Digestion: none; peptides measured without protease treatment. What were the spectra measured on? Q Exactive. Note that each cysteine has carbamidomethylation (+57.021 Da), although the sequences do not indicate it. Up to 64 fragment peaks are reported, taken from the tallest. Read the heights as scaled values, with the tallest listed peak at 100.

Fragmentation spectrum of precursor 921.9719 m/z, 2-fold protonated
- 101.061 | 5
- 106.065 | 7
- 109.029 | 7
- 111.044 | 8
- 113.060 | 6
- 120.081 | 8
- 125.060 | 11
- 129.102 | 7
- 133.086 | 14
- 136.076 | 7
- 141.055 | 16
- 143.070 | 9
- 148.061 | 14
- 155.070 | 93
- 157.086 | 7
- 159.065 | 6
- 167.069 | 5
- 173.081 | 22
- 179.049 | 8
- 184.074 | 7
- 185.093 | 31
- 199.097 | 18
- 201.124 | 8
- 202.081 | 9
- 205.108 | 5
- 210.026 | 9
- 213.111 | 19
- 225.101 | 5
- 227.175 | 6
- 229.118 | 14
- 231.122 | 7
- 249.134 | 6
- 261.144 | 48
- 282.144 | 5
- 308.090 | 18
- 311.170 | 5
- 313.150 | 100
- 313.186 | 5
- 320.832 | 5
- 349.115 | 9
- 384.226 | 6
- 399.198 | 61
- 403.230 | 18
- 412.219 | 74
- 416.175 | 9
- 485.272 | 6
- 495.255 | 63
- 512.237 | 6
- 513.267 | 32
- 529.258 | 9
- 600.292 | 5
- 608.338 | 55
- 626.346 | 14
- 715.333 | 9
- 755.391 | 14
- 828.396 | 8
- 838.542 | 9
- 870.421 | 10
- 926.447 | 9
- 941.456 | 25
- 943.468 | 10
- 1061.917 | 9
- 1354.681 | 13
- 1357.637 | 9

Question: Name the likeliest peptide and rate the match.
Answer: (+42.01)-AAQVTLEDALSNVDLLE, 0.99

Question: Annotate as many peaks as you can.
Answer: b3 = 313.150, b4 = 412.219, b5-H2O = 495.255, b6-H2O = 608.338, y2 = 261.144, b5 = 513.267, b2 = 185.093, b9 = 941.456, b7 = 755.391, y1 = 148.061, b6 = 626.346, internal DL = 229.118, b13 = 1354.681, b8 = 870.421, internal SNVD = 416.175, internal SN = 202.081, internal VT = 201.124, a4 = 384.226, internal LL = 227.175, a5 = 485.272